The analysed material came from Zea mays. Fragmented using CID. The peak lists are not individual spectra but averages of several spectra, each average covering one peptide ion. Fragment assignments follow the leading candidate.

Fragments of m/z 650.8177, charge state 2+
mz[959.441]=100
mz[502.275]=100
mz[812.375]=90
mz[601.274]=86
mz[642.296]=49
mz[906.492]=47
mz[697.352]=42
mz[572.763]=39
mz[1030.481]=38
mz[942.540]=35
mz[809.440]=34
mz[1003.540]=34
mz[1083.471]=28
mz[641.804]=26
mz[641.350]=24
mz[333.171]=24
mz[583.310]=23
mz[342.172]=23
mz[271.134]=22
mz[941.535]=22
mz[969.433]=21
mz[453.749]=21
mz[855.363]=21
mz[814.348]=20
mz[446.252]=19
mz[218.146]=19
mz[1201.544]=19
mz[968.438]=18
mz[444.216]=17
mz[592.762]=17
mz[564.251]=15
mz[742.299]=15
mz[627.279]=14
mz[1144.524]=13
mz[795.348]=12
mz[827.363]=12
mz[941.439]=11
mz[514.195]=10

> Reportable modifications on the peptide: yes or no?
None.

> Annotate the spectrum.
218.146 = y2 | 271.134 = b3 | 333.171 = y3 | 342.172 = b4 | 446.252 = y4 | 514.195 = internal FDNH | 564.251 = y10-NH3^2 | 572.763 = y10^2 | 583.310 = y5 | 592.762 = y11-NH3^2 | 601.274 = y11^2 | 641.804 = precursor-H2O^2 | 642.296 = precursor-NH3^2 | 697.352 = y6 | 795.348 = y7-NH3 | 812.375 = y7 | 827.363 = a8 | 855.363 = b8 | 941.439 = y8-H2O | 959.441 = y8 | 968.438 = b9 | 969.433 = b9+i | 1030.481 = y9 | 1083.471 = b10 | 1144.524 = y10 | 1201.544 = y11

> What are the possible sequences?
VGNAFDNHIDAK - high

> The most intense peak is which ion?
The ion y8 accounts for m/z 959.441: the last 8 residues (FDNHIDAK), charge 1+.

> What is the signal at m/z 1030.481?
m/z 1030.481 represents y9, namely the last 9 residues (AFDNHIDAK), charge 1+.

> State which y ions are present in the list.
y2, y3, y4, y5, y6, y7, y8, y9, y10 and y11.